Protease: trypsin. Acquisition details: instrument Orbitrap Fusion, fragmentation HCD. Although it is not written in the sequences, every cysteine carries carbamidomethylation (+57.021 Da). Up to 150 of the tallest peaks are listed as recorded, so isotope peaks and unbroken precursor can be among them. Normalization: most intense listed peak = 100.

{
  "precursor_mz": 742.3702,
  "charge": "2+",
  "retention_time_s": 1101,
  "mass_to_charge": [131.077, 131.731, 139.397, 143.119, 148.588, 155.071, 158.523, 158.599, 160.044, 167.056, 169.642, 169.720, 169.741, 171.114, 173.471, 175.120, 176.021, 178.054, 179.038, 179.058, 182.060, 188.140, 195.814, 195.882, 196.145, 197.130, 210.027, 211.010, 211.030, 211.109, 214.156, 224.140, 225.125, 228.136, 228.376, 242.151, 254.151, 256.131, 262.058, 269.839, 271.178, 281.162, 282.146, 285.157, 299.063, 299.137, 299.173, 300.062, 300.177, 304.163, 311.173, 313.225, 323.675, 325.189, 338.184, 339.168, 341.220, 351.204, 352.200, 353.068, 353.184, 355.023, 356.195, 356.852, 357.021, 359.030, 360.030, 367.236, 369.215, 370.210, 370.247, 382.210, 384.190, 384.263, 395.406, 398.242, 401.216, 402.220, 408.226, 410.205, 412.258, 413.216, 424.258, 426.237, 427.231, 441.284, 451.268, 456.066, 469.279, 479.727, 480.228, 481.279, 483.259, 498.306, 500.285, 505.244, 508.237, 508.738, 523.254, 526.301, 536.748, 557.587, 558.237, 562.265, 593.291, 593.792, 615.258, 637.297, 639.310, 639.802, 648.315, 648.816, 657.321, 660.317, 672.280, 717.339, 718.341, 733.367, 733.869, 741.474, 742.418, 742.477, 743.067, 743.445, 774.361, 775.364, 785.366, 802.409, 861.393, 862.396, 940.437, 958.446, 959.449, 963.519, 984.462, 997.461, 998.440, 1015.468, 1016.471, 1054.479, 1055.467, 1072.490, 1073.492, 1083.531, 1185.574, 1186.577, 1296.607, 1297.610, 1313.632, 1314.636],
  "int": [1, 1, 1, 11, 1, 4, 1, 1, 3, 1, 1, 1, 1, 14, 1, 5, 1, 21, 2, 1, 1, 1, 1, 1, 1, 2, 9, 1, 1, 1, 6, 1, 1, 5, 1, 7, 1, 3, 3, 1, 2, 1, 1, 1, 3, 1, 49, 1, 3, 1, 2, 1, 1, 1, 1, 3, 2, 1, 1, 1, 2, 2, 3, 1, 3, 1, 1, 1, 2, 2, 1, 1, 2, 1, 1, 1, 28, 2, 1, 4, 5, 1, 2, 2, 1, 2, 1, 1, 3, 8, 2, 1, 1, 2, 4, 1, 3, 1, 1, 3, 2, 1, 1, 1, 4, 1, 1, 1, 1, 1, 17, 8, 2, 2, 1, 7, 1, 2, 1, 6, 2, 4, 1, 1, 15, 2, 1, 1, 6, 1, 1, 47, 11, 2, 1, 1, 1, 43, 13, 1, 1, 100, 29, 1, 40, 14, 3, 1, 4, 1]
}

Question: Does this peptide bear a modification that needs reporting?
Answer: No reportable modification.

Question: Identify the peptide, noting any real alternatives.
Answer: {"AVQLGGPSGGCVPER": "confident, 99%"}

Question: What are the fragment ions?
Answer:
| m/z | ion |
|---|---|
| 175.120 | y1 |
| 304.163 | y2 |
| 401.216 | y3 |
| 500.285 | y4 |
| 660.317 | y5 |
| 717.339 | y6 |
| 774.361 | y7 |
| 861.393 | y8 |
| 958.446 | y9 |
| 479.727 | y9++ |
| 1015.468 | y10 |
| 508.237 | y10++ |
| 1072.490 | y11 |
| 536.748 | y11++ |
| 1185.574 | y12 |
| 593.291 | y12++ |
| 1313.632 | y13 |
| 657.321 | y13++ |
| 171.114 | b2 |
| 299.173 | b3 |
| 412.258 | b4 |
| 469.279 | b5 |
| 526.301 | b6 |
| 984.462 | b11 |
| 1083.531 | b12 |
| 384.190 | y3-NH3 |
| 483.259 | y4-NH3 |
| 940.437 | y9-H2O |
| 997.461 | y10-H2O |
| 998.440 | y10-NH3 |
| 1054.479 | y11-H2O |
| 1055.467 | y11-NH3 |
| 1296.607 | y13-NH3 |
| 648.315 | y13-H2O++ |
| 281.162 | b3-H2O |
| 282.146 | b3-NH3 |
| 451.268 | b5-H2O |
| 143.119 | a2 |
| 271.178 | a3 |
| 384.263 | a4 |
| 441.284 | a5 |
| 498.306 | a6 |
| 733.367 | p-H2O++ |
| 197.130 | int(VP) |
| 214.156 | int(QL-CO) |
| 228.136 | int(VQ) |
| 242.151 | int(QL) |
| 299.137 | int(GGPS) |
| 325.189 | int(LGGP) |
| 341.220 | int(VQL) |
| 356.195 | int(QLGG) |
| 398.242 | int(VQLG) |
| 558.237 | int(PSGGCV) |
| 300.177 | b3 iso1 |
| 402.220 | y3 iso1 |
| 480.228 | y9++ iso1 |
| 508.738 | y10++ iso1 |
| 593.792 | y12++ iso1 |
| 648.816 | y13-H2O++ iso1 |
| 718.341 | y6 iso1 |
| 733.869 | p-H2O++ iso1 |
| 775.364 | y7 iso1 |
| 862.396 | y8 iso1 |
| 959.449 | y9 iso1 |
| 1016.471 | y10 iso1 |
| 1073.492 | y11 iso1 |
| 1186.577 | y12 iso1 |
| 1297.610 | y13-NH3 iso1 |
| 1314.636 | y13 iso1 |

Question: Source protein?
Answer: NADP-reducing hydrogenase subunit HndC (nuoF, Q1PW49, Kuenenia stuttgartiensis), residues 390 to 404.

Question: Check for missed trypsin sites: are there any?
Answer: None.

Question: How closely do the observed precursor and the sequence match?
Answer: The error is +0.6 ppm relative to the theoretical m/z of 742.3697.